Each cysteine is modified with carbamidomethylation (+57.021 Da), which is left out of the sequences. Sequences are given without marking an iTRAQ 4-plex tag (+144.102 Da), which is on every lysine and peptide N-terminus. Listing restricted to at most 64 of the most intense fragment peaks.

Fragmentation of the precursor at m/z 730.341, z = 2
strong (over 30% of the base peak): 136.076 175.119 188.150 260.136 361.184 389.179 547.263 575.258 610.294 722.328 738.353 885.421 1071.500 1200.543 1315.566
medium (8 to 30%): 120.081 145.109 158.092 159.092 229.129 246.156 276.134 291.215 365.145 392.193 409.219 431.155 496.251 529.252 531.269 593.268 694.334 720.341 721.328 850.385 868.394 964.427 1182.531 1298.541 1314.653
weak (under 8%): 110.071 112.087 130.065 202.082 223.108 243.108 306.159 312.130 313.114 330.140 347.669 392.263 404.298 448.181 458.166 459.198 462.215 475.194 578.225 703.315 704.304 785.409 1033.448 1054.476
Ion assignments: y1 = 175.119, y2 = 246.156, y3 = 409.219, y4 = 496.251, y5 = 610.294, y6 = 738.353, y7 = 885.421, y8 = 1071.500, y9 = 1200.543, b1 = 260.136, b2 = 389.179, b3 = 575.258, b4 = 722.328, b5 = 850.385, b6 = 964.427, y1-17 = 158.092, y2-17 = 229.129, y3-17 = 392.193, y5-17 = 593.268, y6-18 = 720.341, y7-17 = 868.394, y8-17 = 1054.476, y9-18 = 1182.531, b7-18 = 1033.448, a2 = 361.184, a3 = 547.263, a4 = 694.334, precursor-18^2 = 721.328, internal-NS = 202.082, internal-QN = 243.108, internal-FQ = 276.134, internal-QNS-18 = 312.130, internal-QNS = 330.140, internal-NSY = 365.145, internal-WFQ = 462.215, imm. R-17 = 112.087, imm. F = 120.081, imm. Y = 136.076, imm. W = 159.092, intact tag = 145.109
ID: DEWFQNSYAR
Estimated confidence: high
PTMs: only the fixed ones
Formula: C63[13C]3H90N17[15N]O20
Monoisotopic mass: 1458.6650 Da
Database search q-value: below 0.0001
From protein: Tektin-4 (Tekt4, Q149S1)
Organism: Mus musculus
Order taken from the database: none

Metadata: The sample under study is from Mus musculus. Sample details: material: sperm; itraq mix: Cmtm4 knockout and wild type. Proteins were cut into peptides with trypsin. Mass spectrometer: Q Exactive.